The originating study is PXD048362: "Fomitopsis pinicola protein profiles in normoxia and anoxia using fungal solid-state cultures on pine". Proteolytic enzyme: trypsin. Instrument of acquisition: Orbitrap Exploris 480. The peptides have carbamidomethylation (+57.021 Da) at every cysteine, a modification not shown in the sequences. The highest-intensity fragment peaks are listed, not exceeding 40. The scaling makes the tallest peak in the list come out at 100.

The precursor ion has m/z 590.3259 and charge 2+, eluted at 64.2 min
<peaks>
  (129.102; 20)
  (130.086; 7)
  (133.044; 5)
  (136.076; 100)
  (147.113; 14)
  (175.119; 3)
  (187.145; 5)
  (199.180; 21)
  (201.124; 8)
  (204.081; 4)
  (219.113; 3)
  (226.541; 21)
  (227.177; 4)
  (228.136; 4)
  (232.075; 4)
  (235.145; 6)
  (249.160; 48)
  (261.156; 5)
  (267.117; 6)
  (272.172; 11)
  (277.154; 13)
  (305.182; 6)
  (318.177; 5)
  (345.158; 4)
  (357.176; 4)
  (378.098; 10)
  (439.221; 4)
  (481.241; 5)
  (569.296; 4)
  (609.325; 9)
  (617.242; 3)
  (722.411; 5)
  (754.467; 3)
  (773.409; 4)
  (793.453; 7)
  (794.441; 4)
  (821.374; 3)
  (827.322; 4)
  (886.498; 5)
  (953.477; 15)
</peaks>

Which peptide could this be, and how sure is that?
LLCALGLYEK
Match confidence: very strong
Next best: none found

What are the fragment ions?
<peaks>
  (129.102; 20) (y1-H2O+)
  (130.086; 7) (y1-NH3+)
  (133.044; 5) (imm(C(cam)))
  (136.076; 100) (imm(Y))
  (147.113; 14) (y1+)
  (175.119; 3) (none)
  (187.145; 5) (none)
  (199.180; 21) (a2+)
  (201.124; 8) (none)
  (204.081; 4) (int CA-CO)
  (219.113; 3) (none)
  (226.541; 21) (none)
  (227.177; 4) (b2+)
  (228.136; 4) (none)
  (232.075; 4) (int CA)
  (235.145; 6) (none)
  (249.160; 48) (int LY-CO)
  (261.156; 5) (none)
  (267.117; 6) (none)
  (272.172; 11) (none)
  (277.154; 13) (int LY)
  (305.182; 6) (none)
  (318.177; 5) (none)
  (345.158; 4) (int LCA)
  (357.176; 4) (none)
  (378.098; 10) (none)
  (439.221; 4) (y3+)
  (481.241; 5) (none)
  (569.296; 4) (none)
  (609.325; 9) (y5+)
  (617.242; 3) (none)
  (722.411; 5) (y6+)
  (754.467; 3) (none)
  (773.409; 4) (none)
  (793.453; 7) (y7+)
  (794.441; 4) (none)
  (821.374; 3) (none)
  (827.322; 4) (none)
  (886.498; 5) (b8-H2O+)
  (953.477; 15) (y8+)
</peaks>